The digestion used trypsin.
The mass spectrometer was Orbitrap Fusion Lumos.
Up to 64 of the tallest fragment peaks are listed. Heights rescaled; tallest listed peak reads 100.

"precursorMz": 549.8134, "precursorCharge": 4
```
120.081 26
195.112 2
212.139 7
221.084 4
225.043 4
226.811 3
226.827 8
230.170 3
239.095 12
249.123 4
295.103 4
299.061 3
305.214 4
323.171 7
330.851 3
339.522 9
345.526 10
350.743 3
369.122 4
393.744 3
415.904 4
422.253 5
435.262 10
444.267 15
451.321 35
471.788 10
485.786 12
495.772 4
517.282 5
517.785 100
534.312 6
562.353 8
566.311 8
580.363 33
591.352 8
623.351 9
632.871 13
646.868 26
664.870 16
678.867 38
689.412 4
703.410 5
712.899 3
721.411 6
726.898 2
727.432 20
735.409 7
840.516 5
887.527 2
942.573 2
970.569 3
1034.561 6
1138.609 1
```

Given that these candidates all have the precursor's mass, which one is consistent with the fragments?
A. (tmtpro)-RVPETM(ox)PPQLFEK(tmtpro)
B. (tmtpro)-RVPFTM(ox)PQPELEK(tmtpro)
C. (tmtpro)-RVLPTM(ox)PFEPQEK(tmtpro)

A, sequence (tmtpro)-RVPETM(ox)PPQLFEK(tmtpro). b and y ions with a match: 12 for A, 2 for B and 2 for C.

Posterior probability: 99%
Annotation:
451.32  y(1)
580.36  y(2)
727.43  y(3)
840.52  y(4)
393.74  b(4)(2+)
887.53  b(5)
444.27  b(5)(2+)
1034.56  b(6)
517.79  b(6)(2+)
566.31  b(7)(2+)
678.87  b(9)(2+)
735.41  b(10)(2+)
562.35  y(2)-18
435.26  b(5)-18(2+)
970.57  b(6)-64
726.90  b(10)-17(2+)
195.11  int PP
323.17  int PPQ
120.08  immonium F
305.21  cleaved tag